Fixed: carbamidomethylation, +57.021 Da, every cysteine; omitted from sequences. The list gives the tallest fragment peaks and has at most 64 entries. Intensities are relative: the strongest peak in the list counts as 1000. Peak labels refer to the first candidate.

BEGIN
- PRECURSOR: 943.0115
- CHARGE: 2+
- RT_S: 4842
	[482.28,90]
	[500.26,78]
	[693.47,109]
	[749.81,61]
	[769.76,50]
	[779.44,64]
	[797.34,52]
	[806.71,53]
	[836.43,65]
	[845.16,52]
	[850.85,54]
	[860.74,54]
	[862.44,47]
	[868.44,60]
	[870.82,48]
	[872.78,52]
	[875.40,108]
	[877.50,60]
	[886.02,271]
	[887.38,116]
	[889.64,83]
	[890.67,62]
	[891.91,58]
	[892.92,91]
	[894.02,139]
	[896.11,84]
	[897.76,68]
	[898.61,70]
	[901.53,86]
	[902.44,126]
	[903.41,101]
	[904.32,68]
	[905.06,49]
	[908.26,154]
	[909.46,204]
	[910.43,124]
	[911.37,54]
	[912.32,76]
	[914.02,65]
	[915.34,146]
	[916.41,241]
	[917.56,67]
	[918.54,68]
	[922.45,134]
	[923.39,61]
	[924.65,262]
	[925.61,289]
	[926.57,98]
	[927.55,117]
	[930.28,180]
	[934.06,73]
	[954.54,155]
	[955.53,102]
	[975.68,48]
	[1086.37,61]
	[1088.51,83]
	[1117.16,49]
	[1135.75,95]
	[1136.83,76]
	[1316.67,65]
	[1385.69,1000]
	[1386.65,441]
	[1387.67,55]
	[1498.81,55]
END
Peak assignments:
482.28,b5-H2O+
500.26,b5+
693.47,y13++
779.44,b8-H2O+
797.34,b8+
902.44,y8+
912.32,b9+
934.06,p-H2O++
1088.51,y10+
1385.69,y13+
1386.65,y13+ isotope
1498.81,y14+
Sequences that fit:
#1 LSSVIPSLDADGIDLLEK 90%
Mods: none; Mass error: -0.4 ppm; Stretches of unproven order: L1-V4, P6-L8, D11-K18

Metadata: Peptides were generated by digestion with trypsin. Fragmentation method: CID. Fragment masses are of low resolution, good to about 0.5 m/z.